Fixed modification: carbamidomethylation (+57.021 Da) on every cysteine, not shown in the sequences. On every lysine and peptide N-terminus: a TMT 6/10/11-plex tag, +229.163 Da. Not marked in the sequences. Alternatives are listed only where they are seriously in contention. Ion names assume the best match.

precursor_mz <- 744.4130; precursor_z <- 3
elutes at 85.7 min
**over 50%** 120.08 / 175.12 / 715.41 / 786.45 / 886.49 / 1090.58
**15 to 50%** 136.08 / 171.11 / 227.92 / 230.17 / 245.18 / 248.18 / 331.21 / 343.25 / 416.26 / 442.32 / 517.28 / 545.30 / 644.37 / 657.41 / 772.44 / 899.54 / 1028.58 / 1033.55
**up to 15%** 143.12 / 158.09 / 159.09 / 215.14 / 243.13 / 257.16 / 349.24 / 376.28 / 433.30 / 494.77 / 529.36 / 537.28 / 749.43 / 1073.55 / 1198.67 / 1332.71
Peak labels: 175.12 -> y1+; 416.26 -> y4+; 545.30 -> y5+; 644.37 -> y6+; 715.41 -> y7+; 786.45 -> y8+; 899.54 -> y9+; 1028.58 -> y10+; 1198.67 -> y12+; 343.25 -> b1+; 442.32 -> b2+; 529.36 -> b3+; 657.41 -> b4+; 772.44 -> b5+; 886.49 -> b6+; 1033.55 -> b7+; 1090.58 -> b8+; 1332.71 -> b10+; 158.09 -> y1-NH3+; 257.16 -> y2-NH3+; 1073.55 -> b8-NH3+; 143.12 -> GL-CO internal; 171.11 -> GL internal; 215.14 -> LE-CO internal; 243.13 -> LE internal; 120.08 -> imm. F; 230.17 -> whole tag
Leading candidate: LVSQDNFGLELAAVEAAVR
Match probability: 99%
Mass error: +0.5 ppm | Intensity explained: 77% | Cleavages seen: 16 of 18 | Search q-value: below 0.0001 | Taxon: Homo sapiens | Order not fixed by the main ion series: A16-V18

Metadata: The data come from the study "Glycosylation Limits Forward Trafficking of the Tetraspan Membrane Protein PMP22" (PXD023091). The sample originates from Homo sapiens. The sample: strain: HEK293; material: cell lysate; treatment: anti-myc co-immunoprecipitation (PMP22 bait); extract: anti-myc immunoprecipitate; method: TMT 6-plex, MudPIT LC-MS/MS. Enzyme used for proteolysis: trypsin. The spectra were recorded with HCD fragmentation.